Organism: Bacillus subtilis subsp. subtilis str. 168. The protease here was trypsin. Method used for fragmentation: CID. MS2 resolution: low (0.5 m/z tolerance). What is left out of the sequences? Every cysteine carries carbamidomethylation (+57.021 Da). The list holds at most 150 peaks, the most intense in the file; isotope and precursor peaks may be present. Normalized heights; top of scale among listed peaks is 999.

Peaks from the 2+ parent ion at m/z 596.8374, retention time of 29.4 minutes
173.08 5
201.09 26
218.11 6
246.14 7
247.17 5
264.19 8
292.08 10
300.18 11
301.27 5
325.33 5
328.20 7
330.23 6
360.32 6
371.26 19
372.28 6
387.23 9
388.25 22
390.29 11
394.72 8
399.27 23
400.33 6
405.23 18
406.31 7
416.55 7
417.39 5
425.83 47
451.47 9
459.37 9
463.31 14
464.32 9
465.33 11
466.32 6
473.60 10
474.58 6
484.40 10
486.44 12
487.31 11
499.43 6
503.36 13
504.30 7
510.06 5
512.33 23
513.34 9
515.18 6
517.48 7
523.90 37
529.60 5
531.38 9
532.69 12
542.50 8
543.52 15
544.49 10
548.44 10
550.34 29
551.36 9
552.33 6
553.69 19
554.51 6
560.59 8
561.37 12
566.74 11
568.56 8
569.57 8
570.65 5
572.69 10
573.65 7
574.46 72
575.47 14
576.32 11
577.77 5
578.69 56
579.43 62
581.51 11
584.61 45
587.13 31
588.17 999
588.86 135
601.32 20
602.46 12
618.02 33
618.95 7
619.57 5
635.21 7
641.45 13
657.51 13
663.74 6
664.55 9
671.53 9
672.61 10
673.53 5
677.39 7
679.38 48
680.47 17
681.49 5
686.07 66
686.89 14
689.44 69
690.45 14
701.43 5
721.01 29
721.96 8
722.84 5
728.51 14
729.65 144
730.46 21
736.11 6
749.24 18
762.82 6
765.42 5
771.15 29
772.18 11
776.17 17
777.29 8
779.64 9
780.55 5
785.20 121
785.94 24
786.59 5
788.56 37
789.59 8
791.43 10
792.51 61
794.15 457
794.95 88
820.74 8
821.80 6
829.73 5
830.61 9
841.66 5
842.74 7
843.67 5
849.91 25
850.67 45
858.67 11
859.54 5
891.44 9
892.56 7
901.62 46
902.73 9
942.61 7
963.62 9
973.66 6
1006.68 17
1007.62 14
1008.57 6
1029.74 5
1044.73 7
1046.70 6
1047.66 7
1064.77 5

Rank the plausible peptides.
QYLVDALRSK
ID confidence: very high, 99%

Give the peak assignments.
| m/z | ion |
|---|---|
| 388.25 | b3-NH3 |
| 574.46 | y5 |
| 575.47 | y5 M+1 |
| 588.17 | prec-H2O(2+) |
| 601.32 | b5-H2O |
| 689.44 | y6 |
| 785.20 | b7-H2O |
| 788.56 | y7 |
| 789.59 | y7 M+1 |
| 901.62 | y8 |
| 902.73 | y8 M+1 |

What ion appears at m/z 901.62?
The m/z 901.62 peak is y8, meaning the last 8 residues (LVDALRSK), charge 1+.

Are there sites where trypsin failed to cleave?
The missed-cleavage count is 1, with no cut after R8.

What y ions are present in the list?
y5, y6, y7 and y8.